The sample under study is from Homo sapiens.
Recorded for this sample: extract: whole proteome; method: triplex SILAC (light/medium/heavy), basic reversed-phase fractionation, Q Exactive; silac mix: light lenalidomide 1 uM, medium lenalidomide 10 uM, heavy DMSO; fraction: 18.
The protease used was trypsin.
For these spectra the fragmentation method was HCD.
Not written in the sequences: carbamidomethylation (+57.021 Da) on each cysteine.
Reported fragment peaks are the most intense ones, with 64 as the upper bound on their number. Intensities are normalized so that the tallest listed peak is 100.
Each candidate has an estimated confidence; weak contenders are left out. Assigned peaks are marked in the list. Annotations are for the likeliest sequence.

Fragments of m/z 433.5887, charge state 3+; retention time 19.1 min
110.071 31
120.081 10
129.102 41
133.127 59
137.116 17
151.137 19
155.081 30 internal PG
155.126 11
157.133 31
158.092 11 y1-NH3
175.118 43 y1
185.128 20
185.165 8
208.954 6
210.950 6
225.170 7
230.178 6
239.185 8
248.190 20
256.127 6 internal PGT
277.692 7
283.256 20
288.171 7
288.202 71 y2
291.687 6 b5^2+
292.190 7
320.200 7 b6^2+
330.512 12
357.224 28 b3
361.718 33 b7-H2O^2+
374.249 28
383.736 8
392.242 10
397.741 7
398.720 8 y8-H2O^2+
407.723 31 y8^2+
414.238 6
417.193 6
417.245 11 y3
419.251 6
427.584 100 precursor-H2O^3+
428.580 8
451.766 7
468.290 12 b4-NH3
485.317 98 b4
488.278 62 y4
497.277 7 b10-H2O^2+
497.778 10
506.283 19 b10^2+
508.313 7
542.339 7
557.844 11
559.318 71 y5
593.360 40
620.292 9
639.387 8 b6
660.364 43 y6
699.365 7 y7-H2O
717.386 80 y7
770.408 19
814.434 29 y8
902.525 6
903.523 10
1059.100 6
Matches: {"RLSKPGTAAELR": "99%"}
Mods: none; Chemical formula: C55H99N19O17; Calculated monoisotopic mass: 1297.7466 Da; Error: -1.8 ppm; Matched intensity: 59%; Bonds covered: 9 of 11; Protein: Dedicator of cytokinesis protein 11 (DOCK11, Q5JSL3); Location: 10-21; Organism: Homo sapiens; Observed mass: 1297.744 Da